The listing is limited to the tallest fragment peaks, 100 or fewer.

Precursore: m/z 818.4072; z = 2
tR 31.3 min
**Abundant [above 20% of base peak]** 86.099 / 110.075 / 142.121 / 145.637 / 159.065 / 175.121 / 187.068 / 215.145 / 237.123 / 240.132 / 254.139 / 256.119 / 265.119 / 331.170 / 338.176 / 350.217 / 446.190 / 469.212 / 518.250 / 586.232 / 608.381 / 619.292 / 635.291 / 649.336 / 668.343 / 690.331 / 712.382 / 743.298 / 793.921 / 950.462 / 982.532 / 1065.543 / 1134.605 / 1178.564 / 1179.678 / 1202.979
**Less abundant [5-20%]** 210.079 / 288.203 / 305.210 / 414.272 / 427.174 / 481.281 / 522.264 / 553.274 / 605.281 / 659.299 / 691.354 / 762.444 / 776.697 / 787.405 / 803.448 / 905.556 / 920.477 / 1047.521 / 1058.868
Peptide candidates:
#1 GEGTLLDFIATDIDR 0.90
Molecular formula: C71H114N18O26
Backbone bonds with an ion: 9 of 14
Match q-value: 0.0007
Source protein: Phosphotransferase (LOC551005, A0A7M7LLV0)
Species: Apis mellifera
Neutral mass: 1634.800 Da
Cleavage: one end was not made by the enzyme
Residues whose order the peaks leave open: G1-E2, G3-L5, D12-D14
Matched peaks: 175.12 = y(1), 518.25 = y(4), 619.29 = y(5), 690.33 = y(6), 803.45 = y(7), 950.46 = y(8), 1065.54 = y(9), 1178.56 = y(10), 187.07 = b(2), 1047.52 = y(9)-H2O, 553.27 = b(6)-H2O, 668.34 = b(7)-H2O, 86.10 = Imm-L/I

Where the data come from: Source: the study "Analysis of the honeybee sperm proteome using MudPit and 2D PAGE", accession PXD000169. The biological material was derived from Apis mellifera. The proteins underwent trypsin digestion.